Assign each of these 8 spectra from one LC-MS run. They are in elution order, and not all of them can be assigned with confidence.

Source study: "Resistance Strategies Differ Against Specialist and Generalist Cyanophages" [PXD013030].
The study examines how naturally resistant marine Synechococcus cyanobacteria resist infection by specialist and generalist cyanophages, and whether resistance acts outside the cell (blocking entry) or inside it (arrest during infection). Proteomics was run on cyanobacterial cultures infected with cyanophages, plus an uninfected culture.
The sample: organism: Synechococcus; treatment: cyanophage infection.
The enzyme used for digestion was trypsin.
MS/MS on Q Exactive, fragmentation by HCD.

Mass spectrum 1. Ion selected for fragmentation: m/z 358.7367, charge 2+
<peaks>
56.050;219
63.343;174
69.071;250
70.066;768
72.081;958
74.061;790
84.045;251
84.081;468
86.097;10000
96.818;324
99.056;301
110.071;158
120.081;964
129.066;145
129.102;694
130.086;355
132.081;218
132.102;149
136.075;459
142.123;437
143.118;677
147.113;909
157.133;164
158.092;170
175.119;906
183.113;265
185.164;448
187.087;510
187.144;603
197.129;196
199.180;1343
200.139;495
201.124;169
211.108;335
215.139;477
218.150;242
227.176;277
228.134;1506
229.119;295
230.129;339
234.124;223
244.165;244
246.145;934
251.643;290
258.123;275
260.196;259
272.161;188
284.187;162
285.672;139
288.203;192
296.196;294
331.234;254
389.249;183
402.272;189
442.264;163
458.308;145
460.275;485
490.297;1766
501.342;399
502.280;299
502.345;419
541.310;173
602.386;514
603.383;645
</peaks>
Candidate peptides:
1. ITVALAK as its M+1 isotope - fairly confident, 90%
Formula: C33H62N8O9
Order taken from the database: none
Fragment ions:
<peaks>
56.050;219 (unassigned)
63.343;174 (unassigned)
69.071;250 (unassigned)
70.066;768 (unassigned)
72.081;958 (imm. V)
74.061;790 (imm. T)
84.045;251 (unassigned)
84.081;468 (imm. K-NH3)
86.097;10000 (imm. L/I)
96.818;324 (unassigned)
99.056;301 (unassigned)
110.071;158 (unassigned)
120.081;964 (unassigned)
129.066;145 (unassigned)
129.102;694 (y1-H2O)
130.086;355 (y1-NH3)
132.081;218 (unassigned)
132.102;149 (unassigned)
136.075;459 (unassigned)
142.123;437 (unassigned)
143.118;677 (unassigned)
147.113;909 (y1)
157.133;164 (unassigned)
158.092;170 (unassigned)
175.119;906 (unassigned)
183.113;265 (unassigned)
185.164;448 (unassigned)
187.087;510 (unassigned)
187.144;603 (a2)
197.129;196 (b2-H2O)
199.180;1343 (unassigned)
200.139;495 (y2-H2O)
201.124;169 (y2-NH3)
211.108;335 (unassigned)
215.139;477 (b2)
218.150;242 (y2)
227.176;277 (unassigned)
228.134;1506 (unassigned)
229.119;295 (unassigned)
230.129;339 (unassigned)
234.124;223 (unassigned)
244.165;244 (unassigned)
246.145;934 (unassigned)
251.643;290 (unassigned)
258.123;275 (unassigned)
260.196;259 (unassigned)
272.161;188 (int(TVA))
284.187;162 (unassigned)
285.672;139 (unassigned)
288.203;192 (unassigned)
296.196;294 (b3-H2O)
331.234;254 (y3)
389.249;183 (unassigned)
402.272;189 (y4)
442.264;163 (unassigned)
458.308;145 (unassigned)
460.275;485 (unassigned)
490.297;1766 (unassigned)
501.342;399 (y5)
502.280;299 (unassigned)
502.345;419 (y5 iso1)
541.310;173 (unassigned)
602.386;514 (y6)
603.383;645 (unassigned)
</peaks>

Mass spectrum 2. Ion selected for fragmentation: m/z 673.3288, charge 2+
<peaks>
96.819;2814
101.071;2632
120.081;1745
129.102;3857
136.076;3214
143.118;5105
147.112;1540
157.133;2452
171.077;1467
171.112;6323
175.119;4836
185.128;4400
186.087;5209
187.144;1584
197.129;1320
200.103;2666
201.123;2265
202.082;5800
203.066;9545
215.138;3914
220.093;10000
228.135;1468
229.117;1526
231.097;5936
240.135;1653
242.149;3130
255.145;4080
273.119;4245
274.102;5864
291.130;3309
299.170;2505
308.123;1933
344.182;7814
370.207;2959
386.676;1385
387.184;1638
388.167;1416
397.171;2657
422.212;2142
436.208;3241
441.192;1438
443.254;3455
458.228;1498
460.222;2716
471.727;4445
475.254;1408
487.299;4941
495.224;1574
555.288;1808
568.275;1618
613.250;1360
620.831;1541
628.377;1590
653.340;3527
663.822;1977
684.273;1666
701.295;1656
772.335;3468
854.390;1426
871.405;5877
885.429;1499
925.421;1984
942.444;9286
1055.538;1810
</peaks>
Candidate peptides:
1. AVAQGQC(cam)GVALANS - confident, 99%
Formula: C54H92N18O20S
Precursor error: -1.9 ppm
Order taken from the database: A1-V2, G5-Q6, C7-G8, N13-S14
Fragment ions:
<peaks>
96.819;2814 (unassigned)
101.071;2632 (imm. Q)
120.081;1745 (unassigned)
129.102;3857 (unassigned)
136.076;3214 (unassigned)
143.118;5105 (a2)
147.112;1540 (unassigned)
157.133;2452 (int(AL-CO))
171.077;1467 (unassigned)
171.112;6323 (b2)
175.119;4836 (unassigned)
185.128;4400 (int(AL))
186.087;5209 (int(QG))
187.144;1584 (unassigned)
197.129;1320 (unassigned)
200.103;2666 (int(AQ))
201.123;2265 (unassigned)
202.082;5800 (y2-H2O)
203.066;9545 (y2-NH3)
215.138;3914 (unassigned)
220.093;10000 (y2)
228.135;1468 (int(GVA))
229.117;1526 (unassigned)
231.097;5936 (unassigned)
240.135;1653 (unassigned)
242.149;3130 (b3)
255.145;4080 (unassigned)
273.119;4245 (y3-H2O)
274.102;5864 (y3-NH3)
291.130;3309 (y3)
299.170;2505 (int(VAQ))
308.123;1933 (unassigned)
344.182;7814 (unassigned)
370.207;2959 (b4)
386.676;1385 (unassigned)
387.184;1638 (y4-NH3)
388.167;1416 (int(C(cam)GVA))
397.171;2657 (unassigned)
422.212;2142 (unassigned)
436.208;3241 (unassigned)
441.192;1438 (unassigned)
443.254;3455 (unassigned)
458.228;1498 (y5-NH3)
460.222;2716 (unassigned)
471.727;4445 (unassigned)
475.254;1408 (y5)
487.299;4941 (unassigned)
495.224;1574 (unassigned)
555.288;1808 (b6)
568.275;1618 (unassigned)
613.250;1360 (unassigned)
620.831;1541 (unassigned)
628.377;1590 (unassigned)
653.340;3527 (unassigned)
663.822;1977 (unassigned)
684.273;1666 (unassigned)
701.295;1656 (unassigned)
772.335;3468 (b8)
854.390;1426 (unassigned)
871.405;5877 (b9)
885.429;1499 (unassigned)
925.421;1984 (b10-NH3)
942.444;9286 (b10)
1055.538;1810 (b11)
</peaks>

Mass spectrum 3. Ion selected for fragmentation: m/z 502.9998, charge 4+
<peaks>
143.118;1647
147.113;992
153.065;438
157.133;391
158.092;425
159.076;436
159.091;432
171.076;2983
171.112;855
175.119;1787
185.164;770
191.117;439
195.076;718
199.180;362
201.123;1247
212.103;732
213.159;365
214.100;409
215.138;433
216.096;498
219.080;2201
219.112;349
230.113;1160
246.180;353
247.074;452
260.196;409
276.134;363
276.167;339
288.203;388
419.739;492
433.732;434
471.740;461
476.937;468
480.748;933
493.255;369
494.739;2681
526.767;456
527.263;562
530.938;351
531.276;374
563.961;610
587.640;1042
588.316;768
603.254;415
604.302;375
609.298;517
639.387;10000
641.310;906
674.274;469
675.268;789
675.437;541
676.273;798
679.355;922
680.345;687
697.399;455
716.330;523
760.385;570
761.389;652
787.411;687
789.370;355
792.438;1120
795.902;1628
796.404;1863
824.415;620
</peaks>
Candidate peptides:
1. DMAVAFRPSHADATYQVK as its M+2 isotope - leaning, 80%
2. something unlisted - doubtful, 20%
Fragment ions:
<peaks>
143.118;1647 (unassigned)
147.113;992 (y1)
153.065;438 (unassigned)
157.133;391 (unassigned)
158.092;425 (unassigned)
159.076;436 (unassigned)
159.091;432 (unassigned)
171.076;2983 (unassigned)
171.112;855 (unassigned)
175.119;1787 (unassigned)
185.164;770 (unassigned)
191.117;439 (unassigned)
195.076;718 (unassigned)
199.180;362 (unassigned)
201.123;1247 (unassigned)
212.103;732 (unassigned)
213.159;365 (unassigned)
214.100;409 (unassigned)
215.138;433 (unassigned)
216.096;498 (unassigned)
219.080;2201 (a2)
219.112;349 (unassigned)
230.113;1160 (unassigned)
246.180;353 (y2)
247.074;452 (b2)
260.196;409 (unassigned)
276.134;363 (unassigned)
276.167;339 (unassigned)
288.203;388 (unassigned)
419.739;492 (unassigned)
433.732;434 (unassigned)
471.740;461 (unassigned)
476.937;468 (unassigned)
480.748;933 (unassigned)
493.255;369 (unassigned)
494.739;2681 (unassigned)
526.767;456 (unassigned)
527.263;562 (unassigned)
530.938;351 (y14(3+))
531.276;374 (y14(3+) iso1)
563.961;610 (y15(3+))
587.640;1042 (y16(3+))
588.316;768 (unassigned)
603.254;415 (unassigned)
604.302;375 (unassigned)
609.298;517 (unassigned)
639.387;10000 (unassigned)
641.310;906 (unassigned)
674.274;469 (unassigned)
675.268;789 (unassigned)
675.437;541 (unassigned)
676.273;798 (unassigned)
679.355;922 (unassigned)
680.345;687 (unassigned)
697.399;455 (unassigned)
716.330;523 (unassigned)
760.385;570 (y13(2+))
761.389;652 (unassigned)
787.411;687 (unassigned)
789.370;355 (unassigned)
792.438;1120 (unassigned)
795.902;1628 (y14(2+))
796.404;1863 (y14(2+) iso1)
824.415;620 (y7)
</peaks>

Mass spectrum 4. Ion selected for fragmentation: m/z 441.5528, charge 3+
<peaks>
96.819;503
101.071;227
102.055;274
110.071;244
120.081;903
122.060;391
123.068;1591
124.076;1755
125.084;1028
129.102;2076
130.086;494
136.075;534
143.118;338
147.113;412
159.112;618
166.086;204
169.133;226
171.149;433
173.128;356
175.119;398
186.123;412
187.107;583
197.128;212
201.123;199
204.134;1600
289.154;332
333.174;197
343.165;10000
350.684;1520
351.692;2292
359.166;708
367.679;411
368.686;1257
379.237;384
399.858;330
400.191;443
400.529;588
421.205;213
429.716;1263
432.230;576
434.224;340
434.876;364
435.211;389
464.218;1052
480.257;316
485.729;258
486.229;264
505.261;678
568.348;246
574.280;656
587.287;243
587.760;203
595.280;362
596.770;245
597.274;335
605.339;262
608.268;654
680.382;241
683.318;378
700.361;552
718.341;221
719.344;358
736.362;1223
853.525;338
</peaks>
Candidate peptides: not identified

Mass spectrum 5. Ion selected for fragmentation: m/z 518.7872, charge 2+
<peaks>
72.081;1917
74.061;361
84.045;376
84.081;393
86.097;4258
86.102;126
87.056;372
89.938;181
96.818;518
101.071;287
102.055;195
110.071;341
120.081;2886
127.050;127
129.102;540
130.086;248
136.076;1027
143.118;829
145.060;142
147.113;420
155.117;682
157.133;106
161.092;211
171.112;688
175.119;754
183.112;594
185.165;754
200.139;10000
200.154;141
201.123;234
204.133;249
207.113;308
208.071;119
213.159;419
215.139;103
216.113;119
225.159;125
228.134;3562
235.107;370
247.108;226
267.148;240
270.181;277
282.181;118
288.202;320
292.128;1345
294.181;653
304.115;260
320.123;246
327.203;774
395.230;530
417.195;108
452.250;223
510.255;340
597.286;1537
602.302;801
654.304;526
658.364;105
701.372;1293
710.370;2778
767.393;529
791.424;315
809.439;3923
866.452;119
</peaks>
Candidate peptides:
1. (cam)-GLVLSDTFK - leaning, 75%
2. something unlisted - doubtful, 25%
Fragment ions:
<peaks>
72.081;1917 (imm. V)
74.061;361 (imm. T)
84.045;376 (unassigned)
84.081;393 (imm. K-NH3)
86.097;4258 (imm. L/I)
86.102;126 (unassigned)
87.056;372 (a1)
89.938;181 (unassigned)
96.818;518 (unassigned)
101.071;287 (unassigned)
102.055;195 (unassigned)
110.071;341 (unassigned)
120.081;2886 (imm. F)
127.050;127 (unassigned)
129.102;540 (y1-H2O)
130.086;248 (y1-NH3)
136.076;1027 (unassigned)
143.118;829 (unassigned)
145.060;142 (unassigned)
147.113;420 (y1)
155.117;682 (unassigned)
157.133;106 (unassigned)
161.092;211 (unassigned)
171.112;688 (unassigned)
175.119;754 (unassigned)
183.112;594 (int(LS-H2O))
185.165;754 (int(LV-CO))
200.139;10000 (a2)
200.154;141 (unassigned)
201.123;234 (int(LS))
204.133;249 (unassigned)
207.113;308 (unassigned)
208.071;119 (unassigned)
213.159;419 (int(LV))
215.139;103 (unassigned)
216.113;119 (unassigned)
225.159;125 (unassigned)
228.134;3562 (b2)
235.107;370 (unassigned)
247.108;226 (unassigned)
267.148;240 (unassigned)
270.181;277 (unassigned)
282.181;118 (unassigned)
288.202;320 (unassigned)
292.128;1345 (unassigned)
294.181;653 (y2)
304.115;260 (int(SDT))
320.123;246 (unassigned)
327.203;774 (b3)
395.230;530 (y3)
417.195;108 (int(LSDT))
452.250;223 (unassigned)
510.255;340 (y4)
597.286;1537 (y5)
602.302;801 (unassigned)
654.304;526 (unassigned)
658.364;105 (unassigned)
701.372;1293 (unassigned)
710.370;2778 (y6)
767.393;529 (unassigned)
791.424;315 (y7-H2O)
809.439;3923 (y7)
866.452;119 (unassigned)
</peaks>

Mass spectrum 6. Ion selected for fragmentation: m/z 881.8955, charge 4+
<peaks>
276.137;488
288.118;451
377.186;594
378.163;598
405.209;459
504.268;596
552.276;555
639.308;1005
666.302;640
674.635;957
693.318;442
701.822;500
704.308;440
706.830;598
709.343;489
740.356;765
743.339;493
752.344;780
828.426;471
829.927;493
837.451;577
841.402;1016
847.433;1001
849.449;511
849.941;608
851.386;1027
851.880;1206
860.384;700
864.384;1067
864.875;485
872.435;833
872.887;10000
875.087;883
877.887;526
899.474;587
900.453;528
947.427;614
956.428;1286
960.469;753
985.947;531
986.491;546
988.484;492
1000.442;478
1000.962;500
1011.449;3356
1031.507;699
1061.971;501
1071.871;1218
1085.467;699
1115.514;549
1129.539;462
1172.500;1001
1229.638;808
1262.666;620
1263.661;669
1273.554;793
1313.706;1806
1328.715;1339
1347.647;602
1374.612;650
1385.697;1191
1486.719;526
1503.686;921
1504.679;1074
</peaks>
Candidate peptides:
1. SDATTEVKDPATDATPAVEASATTSEDTTSFTER + a sodium ion in place of a proton (+21.982 Da) (site open) - fairly confident, 90%
Fragment ions:
<peaks>
276.137;488 (unassigned)
288.118;451 (int(DAT))
377.186;594 (unassigned)
378.163;598 (int(FTE))
405.209;459 (y3)
504.268;596 (unassigned)
552.276;555 (y4)
639.308;1005 (y5)
666.302;640 (b13(2+))
674.635;957 (unassigned)
693.318;442 (unassigned)
701.822;500 (b14(2+))
704.308;440 (b7)
706.830;598 (unassigned)
709.343;489 (unassigned)
740.356;765 (y6)
743.339;493 (b15-H2O(2+))
752.344;780 (b15(2+))
828.426;471 (unassigned)
829.927;493 (unassigned)
837.451;577 (unassigned)
841.402;1016 (y7)
847.433;1001 (unassigned)
849.449;511 (unassigned)
849.941;608 (unassigned)
851.386;1027 (unassigned)
851.880;1206 (unassigned)
860.384;700 (unassigned)
864.384;1067 (unassigned)
864.875;485 (unassigned)
872.435;833 (unassigned)
872.887;10000 (unassigned)
875.087;883 (unassigned)
877.887;526 (unassigned)
899.474;587 (unassigned)
900.453;528 (unassigned)
947.427;614 (b9)
956.428;1286 (y8)
960.469;753 (unassigned)
985.947;531 (unassigned)
986.491;546 (unassigned)
988.484;492 (unassigned)
1000.442;478 (unassigned)
1000.962;500 (unassigned)
1011.449;3356 (y19(2+))
1031.507;699 (unassigned)
1061.971;501 (y20(2+))
1071.871;1218 (unassigned)
1085.467;699 (y9)
1115.514;549 (b11)
1129.539;462 (unassigned)
1172.500;1001 (y10)
1229.638;808 (unassigned)
1262.666;620 (unassigned)
1263.661;669 (unassigned)
1273.554;793 (y11)
1313.706;1806 (unassigned)
1328.715;1339 (unassigned)
1347.647;602 (unassigned)
1374.612;650 (y12)
1385.697;1191 (unassigned)
1486.719;526 (unassigned)
1503.686;921 (b15)
1504.679;1074 (b15 iso1)
</peaks>

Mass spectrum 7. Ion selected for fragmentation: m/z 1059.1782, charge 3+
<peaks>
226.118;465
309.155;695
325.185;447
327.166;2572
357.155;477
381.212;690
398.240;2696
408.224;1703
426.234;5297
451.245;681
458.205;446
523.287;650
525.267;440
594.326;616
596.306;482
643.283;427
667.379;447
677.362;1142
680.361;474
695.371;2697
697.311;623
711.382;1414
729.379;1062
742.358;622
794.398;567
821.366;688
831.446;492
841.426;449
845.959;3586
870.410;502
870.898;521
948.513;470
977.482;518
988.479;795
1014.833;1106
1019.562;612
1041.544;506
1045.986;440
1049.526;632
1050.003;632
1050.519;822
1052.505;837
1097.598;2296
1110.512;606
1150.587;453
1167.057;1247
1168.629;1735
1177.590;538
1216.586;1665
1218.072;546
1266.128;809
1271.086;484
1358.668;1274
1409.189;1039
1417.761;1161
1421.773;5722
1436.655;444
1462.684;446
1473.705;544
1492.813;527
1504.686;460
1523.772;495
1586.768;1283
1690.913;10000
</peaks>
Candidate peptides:
1. MPQTGQVVLEDGVEVGC(cam)GSTIDRPSVGETR as its M+2 isotope - fairly confident, 90%
Formula: C130H217N39O49S2
Order taken from the database: P2-Q3, G5-Q6, G12-D22, R23-R30
Fragment ions:
<peaks>
226.118;465 (unassigned)
309.155;695 (unassigned)
325.185;447 (unassigned)
327.166;2572 (unassigned)
357.155;477 (b3)
381.212;690 (unassigned)
398.240;2696 (unassigned)
408.224;1703 (unassigned)
426.234;5297 (unassigned)
451.245;681 (y8(2+))
458.205;446 (b4)
523.287;650 (unassigned)
525.267;440 (unassigned)
594.326;616 (unassigned)
596.306;482 (unassigned)
643.283;427 (b6)
667.379;447 (unassigned)
677.362;1142 (unassigned)
680.361;474 (unassigned)
695.371;2697 (unassigned)
697.311;623 (unassigned)
711.382;1414 (unassigned)
729.379;1062 (unassigned)
742.358;622 (b7)
794.398;567 (unassigned)
821.366;688 (unassigned)
831.446;492 (unassigned)
841.426;449 (b8)
845.959;3586 (unassigned)
870.410;502 (unassigned)
870.898;521 (unassigned)
948.513;470 (unassigned)
977.482;518 (unassigned)
988.479;795 (y19(2+))
1014.833;1106 (y29(3+))
1019.562;612 (unassigned)
1041.544;506 (unassigned)
1045.986;440 (y20(2+))
1049.526;632 (unassigned)
1050.003;632 (unassigned)
1050.519;822 (unassigned)
1052.505;837 (precursor-H2O(3+))
1097.598;2296 (unassigned)
1110.512;606 (y21(2+))
1150.587;453 (unassigned)
1167.057;1247 (y22(2+))
1168.629;1735 (unassigned)
1177.590;538 (unassigned)
1216.586;1665 (y23(2+))
1218.072;546 (unassigned)
1266.128;809 (y24(2+))
1271.086;484 (unassigned)
1358.668;1274 (y26(2+))
1409.189;1039 (y27(2+))
1417.761;1161 (unassigned)
1421.773;5722 (unassigned)
1436.655;444 (unassigned)
1462.684;446 (unassigned)
1473.705;544 (unassigned)
1492.813;527 (unassigned)
1504.686;460 (unassigned)
1523.772;495 (unassigned)
1586.768;1283 (unassigned)
1690.913;10000 (unassigned)
</peaks>

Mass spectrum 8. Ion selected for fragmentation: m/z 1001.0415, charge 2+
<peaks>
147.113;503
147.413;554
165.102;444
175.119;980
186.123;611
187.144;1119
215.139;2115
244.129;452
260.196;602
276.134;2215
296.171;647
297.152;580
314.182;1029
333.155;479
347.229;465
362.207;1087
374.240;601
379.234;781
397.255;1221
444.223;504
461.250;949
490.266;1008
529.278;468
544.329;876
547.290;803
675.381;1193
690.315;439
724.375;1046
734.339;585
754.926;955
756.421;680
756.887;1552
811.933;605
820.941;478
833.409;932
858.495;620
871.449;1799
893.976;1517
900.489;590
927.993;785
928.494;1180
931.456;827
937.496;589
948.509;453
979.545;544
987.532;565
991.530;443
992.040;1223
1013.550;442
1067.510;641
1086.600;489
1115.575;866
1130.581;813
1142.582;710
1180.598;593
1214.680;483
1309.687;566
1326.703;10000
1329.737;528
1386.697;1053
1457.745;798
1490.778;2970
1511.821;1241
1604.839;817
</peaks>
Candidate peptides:
1. LAQNMLDKVEPLEATSLK as its M+1 isotope - fairly confident, 90%
Formula: C87H150N22O29S
Order taken from the database: L1-L6, P11-T15
Fragment ions:
<peaks>
147.113;503 (y1)
147.413;554 (unassigned)
165.102;444 (unassigned)
175.119;980 (unassigned)
186.123;611 (unassigned)
187.144;1119 (unassigned)
215.139;2115 (unassigned)
244.129;452 (unassigned)
260.196;602 (y2)
276.134;2215 (unassigned)
296.171;647 (unassigned)
297.152;580 (unassigned)
314.182;1029 (unassigned)
333.155;479 (unassigned)
347.229;465 (y3)
362.207;1087 (unassigned)
374.240;601 (unassigned)
379.234;781 (unassigned)
397.255;1221 (unassigned)
444.223;504 (unassigned)
461.250;949 (unassigned)
490.266;1008 (unassigned)
529.278;468 (unassigned)
544.329;876 (unassigned)
547.290;803 (unassigned)
675.381;1193 (unassigned)
690.315;439 (unassigned)
724.375;1046 (unassigned)
734.339;585 (unassigned)
754.926;955 (unassigned)
756.421;680 (unassigned)
756.887;1552 (unassigned)
811.933;605 (unassigned)
820.941;478 (unassigned)
833.409;932 (unassigned)
858.495;620 (y8)
871.449;1799 (unassigned)
893.976;1517 (unassigned)
900.489;590 (unassigned)
927.993;785 (unassigned)
928.494;1180 (unassigned)
931.456;827 (unassigned)
937.496;589 (unassigned)
948.509;453 (unassigned)
979.545;544 (unassigned)
987.532;565 (y9)
991.530;443 (precursor-H2O(2+))
992.040;1223 (precursor-NH3(2+))
1013.550;442 (b9)
1067.510;641 (unassigned)
1086.600;489 (y10)
1115.575;866 (unassigned)
1130.581;813 (unassigned)
1142.582;710 (b10)
1180.598;593 (unassigned)
1214.680;483 (y11)
1309.687;566 (unassigned)
1326.703;10000 (unassigned)
1329.737;528 (y12)
1386.697;1053 (unassigned)
1457.745;798 (unassigned)
1490.778;2970 (unassigned)
1511.821;1241 (unassigned)
1604.839;817 (unassigned)
</peaks>